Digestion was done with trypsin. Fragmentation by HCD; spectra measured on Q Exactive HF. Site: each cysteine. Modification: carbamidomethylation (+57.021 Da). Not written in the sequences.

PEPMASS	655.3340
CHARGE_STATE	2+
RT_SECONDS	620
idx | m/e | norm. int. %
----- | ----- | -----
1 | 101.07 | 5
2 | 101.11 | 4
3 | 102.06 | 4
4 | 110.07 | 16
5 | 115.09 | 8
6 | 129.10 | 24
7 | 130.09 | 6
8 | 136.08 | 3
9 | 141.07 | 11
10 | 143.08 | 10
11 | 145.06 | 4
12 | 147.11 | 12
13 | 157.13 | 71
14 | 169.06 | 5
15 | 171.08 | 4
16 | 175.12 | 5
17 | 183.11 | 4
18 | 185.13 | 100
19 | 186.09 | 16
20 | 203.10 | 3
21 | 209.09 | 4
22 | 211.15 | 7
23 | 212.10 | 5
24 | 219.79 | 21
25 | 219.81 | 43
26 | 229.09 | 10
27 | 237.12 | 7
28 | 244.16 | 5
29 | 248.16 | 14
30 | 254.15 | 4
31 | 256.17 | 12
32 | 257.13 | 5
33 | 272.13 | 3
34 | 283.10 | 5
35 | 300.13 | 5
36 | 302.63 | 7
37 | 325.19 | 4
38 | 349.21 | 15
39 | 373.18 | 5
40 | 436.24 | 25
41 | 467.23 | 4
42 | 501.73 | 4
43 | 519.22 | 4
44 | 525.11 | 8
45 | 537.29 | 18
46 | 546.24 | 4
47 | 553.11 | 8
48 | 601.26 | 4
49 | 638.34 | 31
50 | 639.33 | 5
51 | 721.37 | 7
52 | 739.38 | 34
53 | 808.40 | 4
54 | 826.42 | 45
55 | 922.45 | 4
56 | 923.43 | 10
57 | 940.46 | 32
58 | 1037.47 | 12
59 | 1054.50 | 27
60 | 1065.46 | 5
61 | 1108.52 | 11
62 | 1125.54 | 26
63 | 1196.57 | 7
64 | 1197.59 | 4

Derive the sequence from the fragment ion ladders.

The 2+ precursor at m/z 655.3340 corresponds to a neutral mass of 1308.653 Da.

Reading the y ions from the C-terminus, with water plus a proton (19.018) as the start:
y1 147.11: +128.09 = K
y2 248.16: +101.05 = T
y3 349.21: +101.05 = T
y4 436.24: +87.03 = S
y5 537.29: +101.05 = T
y6 638.34: +101.05 = T
y7 739.38: +101.04 = T
y8 826.42: +87.04 = S
y9 940.46: +114.04 = N
y10 1054.50: +114.04 = N
y11 1125.54: +71.04 = A
y12 1196.57: +71.03 = A
Last y ion to whole peptide (MH+): 113.09 = L/I

Series: b; read from: N-terminus; start: a proton (1.007):
b2 185.13: +184.12 = a gap that fits A + L/I (order open)
b3 256.17: +71.04 = A

The matched sequence, LAANNSTTTSTTK, has a theoretical mass of 1308.652 Da. The mass differences alone cannot distinguish L from I.

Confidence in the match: 0.99
Peak identities: 101.11 Imm-K, 115.09 internal-AA-CO, 129.10 y1-H2O, 130.09 y1-NH3, 143.08 internal-AA, 147.11 y1, 157.13 a2, 185.13 b2, 186.09 internal-AN, 203.10 internal-TT, 229.09 internal-NN, 248.16 y2, 256.17 b3, 257.13 internal-AAN, 300.13 internal-ANN, 349.21 y3, 436.24 y4, 467.23 b5-NH3, 537.29 y5, 638.34 y6, 721.37 y7-H2O, 739.38 y7, 826.42 y8, 922.45 y9-H2O, 923.43 y9-NH3, 940.46 y9, 1037.47 y10-NH3, 1054.50 y10, 1108.52 y11-NH3, 1125.54 y11, 1196.57 y12